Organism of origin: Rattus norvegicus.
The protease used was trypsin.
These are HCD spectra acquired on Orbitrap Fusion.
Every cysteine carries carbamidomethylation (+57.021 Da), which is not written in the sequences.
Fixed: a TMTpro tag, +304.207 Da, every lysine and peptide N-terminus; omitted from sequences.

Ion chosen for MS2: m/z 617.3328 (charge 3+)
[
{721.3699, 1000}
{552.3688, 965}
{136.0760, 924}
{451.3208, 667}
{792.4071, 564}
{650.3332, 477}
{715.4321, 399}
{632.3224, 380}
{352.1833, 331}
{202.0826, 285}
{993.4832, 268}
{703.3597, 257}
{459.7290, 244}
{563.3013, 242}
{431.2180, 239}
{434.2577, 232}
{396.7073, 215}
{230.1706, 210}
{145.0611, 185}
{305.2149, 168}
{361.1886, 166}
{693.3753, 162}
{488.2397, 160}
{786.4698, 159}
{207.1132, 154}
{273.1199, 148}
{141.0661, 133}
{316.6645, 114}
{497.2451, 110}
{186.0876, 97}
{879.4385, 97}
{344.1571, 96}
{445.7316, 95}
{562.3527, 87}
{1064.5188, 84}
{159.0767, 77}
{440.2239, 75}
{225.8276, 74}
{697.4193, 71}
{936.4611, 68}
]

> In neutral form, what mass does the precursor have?
Take the m/z, subtract 1.00728, multiply what remains by 3, and you get 1848.977 Da.

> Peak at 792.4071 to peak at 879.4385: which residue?
gap=87.0314; residue=serine (S); residue mass=87.0320

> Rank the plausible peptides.
EESAASGGAAYTK
Estimated confidence: 99%

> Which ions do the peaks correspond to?
imm. Y at 136.0760, internal SA-18 at 141.0661, internal SG at 145.0611, internal SA at 159.0767, internal GGA at 186.0876, internal SGG at 202.0826, internal ASGG at 273.1199, whole tag at 305.2149, b(1) at 434.2577, y(1) at 451.3208, y(2) at 552.3688, b(2) at 563.3013, b(3)-18 at 632.3224, b(3) at 650.3332, a(4) at 693.3753, y(3)-18 at 697.4193, b(4)-18 at 703.3597, y(3) at 715.4321, b(4) at 721.3699, y(4) at 786.4698, b(5) at 792.4071, b(6) at 879.4385, b(7) at 936.4611, b(8) at 993.4832, b(9) at 1064.5188

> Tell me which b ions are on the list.
b1, b2, b3, b4, b5, b6, b7, b8 and b9.

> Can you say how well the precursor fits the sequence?
With a calculated m/z of 617.3311, the error comes to +2.8 ppm.

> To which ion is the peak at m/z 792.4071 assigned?
At m/z 792.4071: b(5), corresponding to the first 5 residues (EESAA), charge 1+.

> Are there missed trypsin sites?
Missed sites: 0.